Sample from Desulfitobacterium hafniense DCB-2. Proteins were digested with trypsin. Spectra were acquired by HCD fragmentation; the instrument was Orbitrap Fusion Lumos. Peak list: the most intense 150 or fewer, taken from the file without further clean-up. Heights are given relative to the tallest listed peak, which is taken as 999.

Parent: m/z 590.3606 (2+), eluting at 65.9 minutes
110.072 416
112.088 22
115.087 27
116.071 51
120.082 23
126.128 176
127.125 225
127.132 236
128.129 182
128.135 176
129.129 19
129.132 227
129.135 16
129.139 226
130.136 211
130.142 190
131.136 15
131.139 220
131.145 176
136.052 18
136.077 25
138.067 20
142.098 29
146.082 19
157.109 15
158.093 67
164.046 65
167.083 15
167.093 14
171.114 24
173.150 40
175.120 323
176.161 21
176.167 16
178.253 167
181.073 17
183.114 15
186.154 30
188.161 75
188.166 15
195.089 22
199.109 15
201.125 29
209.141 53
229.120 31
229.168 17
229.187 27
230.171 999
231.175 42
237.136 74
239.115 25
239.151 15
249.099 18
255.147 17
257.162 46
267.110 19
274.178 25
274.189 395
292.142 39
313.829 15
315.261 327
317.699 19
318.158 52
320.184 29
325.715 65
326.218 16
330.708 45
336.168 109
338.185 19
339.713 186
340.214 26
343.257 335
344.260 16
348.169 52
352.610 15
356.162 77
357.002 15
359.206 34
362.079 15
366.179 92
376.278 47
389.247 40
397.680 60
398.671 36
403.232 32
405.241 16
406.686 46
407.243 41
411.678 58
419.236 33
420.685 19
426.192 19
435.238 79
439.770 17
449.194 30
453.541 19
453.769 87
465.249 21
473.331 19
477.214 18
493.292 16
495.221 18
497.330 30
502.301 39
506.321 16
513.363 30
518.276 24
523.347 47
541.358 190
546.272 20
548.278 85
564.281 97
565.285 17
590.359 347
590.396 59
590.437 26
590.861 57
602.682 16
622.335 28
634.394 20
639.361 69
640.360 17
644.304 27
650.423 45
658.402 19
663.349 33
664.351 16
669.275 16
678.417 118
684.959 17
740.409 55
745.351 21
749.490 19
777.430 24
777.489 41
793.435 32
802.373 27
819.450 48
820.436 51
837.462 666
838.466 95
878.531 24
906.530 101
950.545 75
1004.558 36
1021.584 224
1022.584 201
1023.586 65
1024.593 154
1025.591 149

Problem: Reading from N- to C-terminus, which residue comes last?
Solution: The residue is arginine (R).

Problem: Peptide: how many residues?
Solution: A total of 8 residues.

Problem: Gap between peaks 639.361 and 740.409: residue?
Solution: That is a gap of 101.048, so it matches threonine (T) (residue mass 101.048).

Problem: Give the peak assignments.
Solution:
- immonium H, 110.07
- immonium R-NH3, 112.09
- reporter, 126.13
- reporter, 127.13
- reporter, 127.13
- reporter, 128.13
- reporter, 128.14
- reporter, 129.13
- reporter, 129.13
- reporter, 129.14
- reporter, 129.14
- reporter, 130.14
- reporter, 130.14
- reporter, 131.14
- reporter, 131.14
- reporter, 131.15
- y1-H2O, 157.11
- y1-NH3, 158.09
- int(PT-CO), 171.11
- y1, 175.12
- int(PT), 199.11
- int(VE-CO), 201.13
- int(HV-CO), 209.14
- int(VE), 229.12
- intact tag, 230.17
- intact tag iso1, 231.18
- int(HV), 237.14
- int(TH), 239.12
- y2-NH3, 257.16
- y2, 274.19
- a1, 315.26
- int(PTH-H2O), 318.16
- y5++, 320.18
- b4-H2O++, 330.71
- int(PTH), 336.17
- int(THV), 338.19
- b4++, 339.71
- b4++ iso1, 340.21
- b1, 343.26
- b1 iso1, 344.26
- int(HVE-H2O), 348.17
- int(HVE), 366.18
- b5++, 389.25
- y3, 403.23
- y7++, 419.24
- int(PTHV), 435.24
- b6++, 453.77
- int(HVEV), 465.25
- y4, 502.30
- a3, 513.36
- b3-H2O, 523.35
- b3, 541.36
- int(PTHVE), 564.28
- int(PTHVE) iso1, 565.29
- p++, 590.36
- p++ iso1, 590.86
- y5-NH3, 622.34
- y5, 639.36
- y5 iso1, 640.36
- a4, 650.42
- int(PTHVEV), 663.35
- int(PTHVEV) iso1, 664.35
- b4, 678.42
- y6, 740.41
- a5, 749.49
- b5, 777.49
- y7-H2O, 819.45
- y7-NH3, 820.44
- y7, 837.46
- y7 iso1, 838.47
- a6, 878.53
- b6, 906.53

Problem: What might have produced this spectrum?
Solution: [TMT6plex]-LPTHVEVR
Assignment confidence: high, 99%
Next best: none found

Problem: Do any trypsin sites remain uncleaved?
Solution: No, none.

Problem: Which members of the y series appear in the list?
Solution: y1, y2, y3, y4, y5, y6 and y7.